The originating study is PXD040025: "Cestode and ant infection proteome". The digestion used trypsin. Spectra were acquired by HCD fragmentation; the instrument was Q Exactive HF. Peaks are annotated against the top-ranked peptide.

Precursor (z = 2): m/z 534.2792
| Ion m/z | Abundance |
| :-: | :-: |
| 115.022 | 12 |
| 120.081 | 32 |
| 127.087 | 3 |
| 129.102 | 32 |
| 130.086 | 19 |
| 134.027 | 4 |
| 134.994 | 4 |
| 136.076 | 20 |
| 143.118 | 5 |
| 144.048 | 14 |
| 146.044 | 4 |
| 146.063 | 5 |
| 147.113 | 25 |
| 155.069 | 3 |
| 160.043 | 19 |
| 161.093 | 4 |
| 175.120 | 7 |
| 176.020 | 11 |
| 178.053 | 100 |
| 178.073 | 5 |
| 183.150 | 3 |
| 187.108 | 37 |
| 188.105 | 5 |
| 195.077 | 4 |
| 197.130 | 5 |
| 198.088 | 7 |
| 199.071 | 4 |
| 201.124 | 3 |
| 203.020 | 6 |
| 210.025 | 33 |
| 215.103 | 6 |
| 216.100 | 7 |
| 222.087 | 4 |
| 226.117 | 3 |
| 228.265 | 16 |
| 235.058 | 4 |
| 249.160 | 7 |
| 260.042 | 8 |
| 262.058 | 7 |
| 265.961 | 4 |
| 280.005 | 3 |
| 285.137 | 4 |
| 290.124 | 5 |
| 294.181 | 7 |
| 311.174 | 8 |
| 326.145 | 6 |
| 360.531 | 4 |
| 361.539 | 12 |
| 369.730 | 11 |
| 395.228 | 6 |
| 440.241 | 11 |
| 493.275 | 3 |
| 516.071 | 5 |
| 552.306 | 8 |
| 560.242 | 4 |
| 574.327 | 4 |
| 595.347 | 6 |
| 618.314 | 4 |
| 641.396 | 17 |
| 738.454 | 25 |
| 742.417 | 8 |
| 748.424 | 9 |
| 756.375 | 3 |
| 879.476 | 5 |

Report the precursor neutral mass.
Subtract 1.00728 from the m/z and multiply the result by 2: 1066.544 Da.

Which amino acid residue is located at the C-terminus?
K, lysine.

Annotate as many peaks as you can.
147.113 -> y1 +K | 294.181 -> y2 +F | 395.228 -> y3 +T | 595.347 -> y5 +SI | 742.417 -> y6 +F | 879.476 -> y7 +H | 440.241 -> y7^2 | 326.145 -> b3 +STH | 560.242 -> b5 +FS | 129.102 -> y1-18 | 130.086 -> y1-17 | 756.375 -> b7-18 | 161.093 -> a2 | 120.081 -> Imm-F

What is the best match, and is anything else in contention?
1) STHFSITFK - confident

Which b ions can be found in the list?
b3 and b5.

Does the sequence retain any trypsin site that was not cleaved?
It has none.

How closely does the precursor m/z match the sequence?
-0.8 ppm, based on a calculated m/z of 534.2796.

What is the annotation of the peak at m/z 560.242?
The ion at m/z 560.242 is b5, corresponding to the first 5 residues (STHFS), charge 1+.